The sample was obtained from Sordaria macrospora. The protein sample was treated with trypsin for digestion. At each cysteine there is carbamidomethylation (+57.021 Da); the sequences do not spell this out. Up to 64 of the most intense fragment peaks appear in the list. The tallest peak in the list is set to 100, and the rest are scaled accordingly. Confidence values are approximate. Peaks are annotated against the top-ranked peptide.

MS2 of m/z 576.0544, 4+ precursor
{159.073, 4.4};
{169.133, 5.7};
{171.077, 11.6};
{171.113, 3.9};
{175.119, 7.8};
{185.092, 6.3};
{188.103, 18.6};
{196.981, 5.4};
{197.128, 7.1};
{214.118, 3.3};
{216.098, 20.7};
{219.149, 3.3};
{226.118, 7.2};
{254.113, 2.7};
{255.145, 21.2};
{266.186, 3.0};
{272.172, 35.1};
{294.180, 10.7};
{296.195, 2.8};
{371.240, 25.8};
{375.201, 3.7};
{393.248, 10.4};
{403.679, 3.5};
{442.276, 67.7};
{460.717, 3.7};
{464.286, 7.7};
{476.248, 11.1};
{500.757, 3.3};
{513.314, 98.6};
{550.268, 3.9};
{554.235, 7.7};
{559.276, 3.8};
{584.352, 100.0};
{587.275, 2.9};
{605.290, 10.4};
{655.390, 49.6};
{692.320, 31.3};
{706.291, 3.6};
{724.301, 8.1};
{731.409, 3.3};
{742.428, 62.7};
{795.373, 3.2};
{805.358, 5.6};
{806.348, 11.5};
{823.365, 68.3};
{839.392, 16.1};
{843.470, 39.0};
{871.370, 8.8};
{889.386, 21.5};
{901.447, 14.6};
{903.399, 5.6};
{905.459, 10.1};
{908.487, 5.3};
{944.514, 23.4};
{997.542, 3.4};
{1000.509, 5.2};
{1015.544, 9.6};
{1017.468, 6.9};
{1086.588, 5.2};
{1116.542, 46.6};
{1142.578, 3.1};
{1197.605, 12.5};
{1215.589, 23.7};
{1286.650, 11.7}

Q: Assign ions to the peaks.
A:
175.12 y1
272.17 y2
371.24 y3
442.28 y4
513.31 y5
584.35 y6
655.39 y7
742.43 y8
843.47 y9
944.51 y10
1015.54 y11
1086.59 y12
216.10 b2
823.37 b9
460.72 b10++
1017.47 b11
1116.54 b12
1286.65 b14
255.15 y2-NH3
997.54 y11-H2O
731.41 y16-NH3++
805.36 b9-H2O
806.35 b9-NH3
403.68 b9-NH3++
903.40 b10-NH3
550.27 b12-NH3++
1197.61 b13-H2O
188.10 a2
795.37 a9
169.13 PV-CO internal
171.11 VA internal
197.13 PV internal
214.12 AAA internal
226.12 GPA internal
294.18 PPV internal
296.20 PVV internal
393.25 PPVV internal
464.29 PPVVA internal

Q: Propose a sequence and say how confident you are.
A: NTSASHGPAPPVVAATTSAAAAVPR [0.99]

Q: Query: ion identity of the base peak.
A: The peak at m/z 584.352 comes from y6, that is, the last 6 residues (AAAVPR), charge 1+.

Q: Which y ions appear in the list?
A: y1, y2, y3, y4, y5, y6, y7, y8, y9, y10, y11 and y12.